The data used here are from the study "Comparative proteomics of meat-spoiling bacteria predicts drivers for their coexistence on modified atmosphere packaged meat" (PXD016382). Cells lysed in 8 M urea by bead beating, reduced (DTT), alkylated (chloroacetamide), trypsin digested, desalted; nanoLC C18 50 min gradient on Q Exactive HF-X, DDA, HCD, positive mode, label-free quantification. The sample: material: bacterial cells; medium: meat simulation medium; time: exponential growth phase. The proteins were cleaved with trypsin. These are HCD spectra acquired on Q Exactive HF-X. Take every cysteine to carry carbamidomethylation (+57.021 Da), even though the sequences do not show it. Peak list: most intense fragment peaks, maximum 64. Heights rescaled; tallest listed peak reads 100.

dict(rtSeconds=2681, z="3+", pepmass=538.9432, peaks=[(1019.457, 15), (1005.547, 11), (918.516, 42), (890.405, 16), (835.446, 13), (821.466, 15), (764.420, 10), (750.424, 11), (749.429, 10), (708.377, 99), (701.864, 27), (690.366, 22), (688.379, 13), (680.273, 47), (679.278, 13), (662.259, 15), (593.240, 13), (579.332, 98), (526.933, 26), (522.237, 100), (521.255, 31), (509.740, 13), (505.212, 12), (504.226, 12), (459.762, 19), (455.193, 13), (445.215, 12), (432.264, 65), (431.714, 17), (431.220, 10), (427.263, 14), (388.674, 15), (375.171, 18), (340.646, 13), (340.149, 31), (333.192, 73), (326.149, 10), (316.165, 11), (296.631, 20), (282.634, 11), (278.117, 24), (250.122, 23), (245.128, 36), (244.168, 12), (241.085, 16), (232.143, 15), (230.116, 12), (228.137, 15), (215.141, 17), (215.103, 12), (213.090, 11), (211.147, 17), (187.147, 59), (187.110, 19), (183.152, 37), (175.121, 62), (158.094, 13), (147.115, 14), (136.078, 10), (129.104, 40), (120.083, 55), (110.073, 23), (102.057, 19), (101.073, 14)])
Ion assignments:
y1 +R	175.121
y2 +G	232.143
y3 +T	333.192
y4 +V	432.264
y5 +F	579.332
y6 +E	708.377
y7 +I	821.466
y8 +P	918.516
y8++	459.762
y9 +S	1005.547
y1-NH3	158.094
y3-NH3	316.165
y6-H2O	690.366
b2-NH3	241.085
b4-H2O	455.193
b5-NH3	593.240
b5-H2O++	296.631
b6-NH3	680.273
b6-H2O++	340.149
b7-H2O++	388.674
b8-NH3	890.405
b8-H2O++	445.215
b9-NH3	1019.457
b9-H2O++	509.740
a1	101.073
a2	230.116
int PI-CO	183.152
int PI	211.147
E immonium	102.057
H immonium	110.073
F immonium	120.083
Best match: QESQHSPIEFVTGR
Match confidence: near certain, 99%
Modifications: none
Explained intensity: 58%